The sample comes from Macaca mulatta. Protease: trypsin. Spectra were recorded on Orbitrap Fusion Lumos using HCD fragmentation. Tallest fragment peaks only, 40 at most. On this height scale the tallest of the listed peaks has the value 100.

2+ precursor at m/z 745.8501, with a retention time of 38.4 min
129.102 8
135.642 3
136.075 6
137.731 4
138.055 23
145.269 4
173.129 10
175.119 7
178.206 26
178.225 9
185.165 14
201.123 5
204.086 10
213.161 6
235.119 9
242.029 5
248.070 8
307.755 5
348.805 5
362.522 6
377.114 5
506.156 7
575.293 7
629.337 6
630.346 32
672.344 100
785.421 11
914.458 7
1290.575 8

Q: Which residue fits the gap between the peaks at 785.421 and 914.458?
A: Measured gap 129.037 versus residue mass 129.043: a match to glutamate (E).

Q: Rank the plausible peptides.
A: SISC(cam)EEIPGQQSR - 0.99

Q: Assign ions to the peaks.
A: 173.129: a_2, 175.119: y_1, 201.123: b_2, 248.070: internal SC(cam), 377.114: internal SC(cam)E, 506.156: internal SC(cam)EE, 575.293: y_5, 672.344: y_6, 785.421: y_7, 914.458: y_8, 1290.575: y_11

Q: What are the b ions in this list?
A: b2.

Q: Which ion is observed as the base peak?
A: That's y_6 at m/z 672.344, in other words the last 6 residues (PGQQSR), charge 1+.

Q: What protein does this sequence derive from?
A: Properdin (CFP, F7CGG5), residues 334 to 346 (not unique: other genes encoding it, 1).

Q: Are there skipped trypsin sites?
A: The peptide contains none.